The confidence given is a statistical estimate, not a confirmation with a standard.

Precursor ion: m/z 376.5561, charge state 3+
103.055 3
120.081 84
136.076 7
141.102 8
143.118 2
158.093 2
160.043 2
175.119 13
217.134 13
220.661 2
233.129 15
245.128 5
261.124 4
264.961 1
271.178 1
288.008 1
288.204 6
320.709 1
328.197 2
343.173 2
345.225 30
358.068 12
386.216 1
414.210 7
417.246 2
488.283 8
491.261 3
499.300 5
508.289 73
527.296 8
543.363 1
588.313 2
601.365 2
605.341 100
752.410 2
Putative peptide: RGEALIAELR, probability 90%
Formula: C48H86N16O15; Monoisotopic mass: 1126.6459 Da; Mass error: +0.5 ppm; Matched intensity: 13%; Backbone bonds with an ion: 7 of 9; Order taken from the database: R1-E3
Assigned peaks:
- y1, 175.119
- y2, 288.204
- y3, 417.246
- y4, 488.283
- y5, 601.365
- b3, 343.173
- b4, 414.210
- b5, 527.296
- y1-NH3, 158.093
- y2-NH3, 271.178
- a4, 386.216
- a5, 499.300

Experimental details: Digestion of the proteins employed trypsin. The instrument was Orbitrap Fusion. Peaks come from MaxQuant's processed lists, in which most multiply charged fragments are given as 1+.